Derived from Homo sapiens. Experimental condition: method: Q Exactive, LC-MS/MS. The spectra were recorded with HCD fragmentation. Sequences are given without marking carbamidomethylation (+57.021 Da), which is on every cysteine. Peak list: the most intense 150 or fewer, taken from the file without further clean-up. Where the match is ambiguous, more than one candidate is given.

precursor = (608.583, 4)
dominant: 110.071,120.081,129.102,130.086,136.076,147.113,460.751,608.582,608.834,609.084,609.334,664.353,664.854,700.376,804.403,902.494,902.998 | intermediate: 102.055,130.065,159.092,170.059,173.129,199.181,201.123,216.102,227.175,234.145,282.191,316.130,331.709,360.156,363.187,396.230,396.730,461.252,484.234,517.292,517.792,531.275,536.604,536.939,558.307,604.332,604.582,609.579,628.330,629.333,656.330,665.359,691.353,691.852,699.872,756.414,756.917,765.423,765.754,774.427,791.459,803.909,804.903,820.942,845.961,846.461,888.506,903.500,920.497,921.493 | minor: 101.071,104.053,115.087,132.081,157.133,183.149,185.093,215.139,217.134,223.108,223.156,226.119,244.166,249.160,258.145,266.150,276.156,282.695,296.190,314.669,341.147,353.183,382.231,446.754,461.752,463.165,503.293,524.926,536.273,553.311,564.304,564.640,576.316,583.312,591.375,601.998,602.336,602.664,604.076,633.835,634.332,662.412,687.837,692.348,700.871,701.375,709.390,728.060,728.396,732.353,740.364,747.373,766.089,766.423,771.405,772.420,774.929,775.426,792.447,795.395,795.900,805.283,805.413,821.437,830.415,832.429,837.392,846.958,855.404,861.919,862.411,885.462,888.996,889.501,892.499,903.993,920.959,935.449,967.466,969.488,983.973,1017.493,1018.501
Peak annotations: y(1) +K 147.113, y(2) +E 276.156, y(3) +S 363.187, y(5) +PA 531.275, y(6) +P 628.330, y(6)++ 314.669, y(12)++ 664.353, y(13)++ +A 699.872, y(14)++ +L 756.414, y(15)++ +E 820.942, y(16)++ +E 885.462, y(21)+++ 765.423, b(5) 591.375, b(5)++ 296.190, b(6) +A 662.412, b(6)++ 331.709, b(7) +E 791.459, b(7)++ 396.230, b(8) +E 920.497, b(8)++ 460.751, b(9)++ +L 517.292, b(14)++ 772.420, b(15)++ +F 845.961, b(15)+++ 564.304, b(16)++ +L 902.494, b(16)+++ 601.998, y(1)-H2O 129.102, y(1)-NH3 130.086, y(2)-H2O 258.145, y(13)-NH3++ 691.353, b(7)-NH3 774.427, a(2) 223.156, a(8) 892.499, prec-H2O++++ 604.076, prec-NH3++++ 604.332, prec++++ 608.582, int. PPA 266.150, int. PPAS 353.183, int. PERGFL 700.376, imm. E 102.055, imm. H 110.071, imm. F 120.081, b(7)++ M+1 396.730, b(8)++ M+1 461.252, b(8)++ M+2 461.752, b(9)++ M+1 517.792, b(15)+++ M+1 564.640, b(16)+++ M+1 602.336, prec-NH3++++ M+1 604.582, prec++++ M+1 608.834, prec++++ M+2 609.084, prec++++ M+3 609.334, y(6) M+1 629.333, y(12)++ M+1 664.854, y(12)++ M+2 665.359, y(13)-NH3++ M+1 691.852, y(13)-NH3++ M+2 692.348, int. PERGFL M+1 701.375, y(14)++ M+1 756.917, y(21)+++ M+1 765.754, y(21)+++ M+2 766.089, y(21)+++ M+3 766.423, b(7)-NH3 M+1 775.426, y(15)++ M+1 821.437, b(15)++ M+1 846.461, b(15)++ M+2 846.958, b(16)++ M+1 902.998, b(16)++ M+2 903.500, b(16)++ M+3 903.993, b(8) M+1 921.493
What it could be:
- HIRAIAEELAPERGFLPPASEK (confidence 99%)
Modifications: none; Theoretical neutral mass: 2430.3019 Da; Share of listed intensity explained: 64%; Cleavages seen: 14 of 21; Stretches of unproven order: I2-I5, P11-G14, P18-A19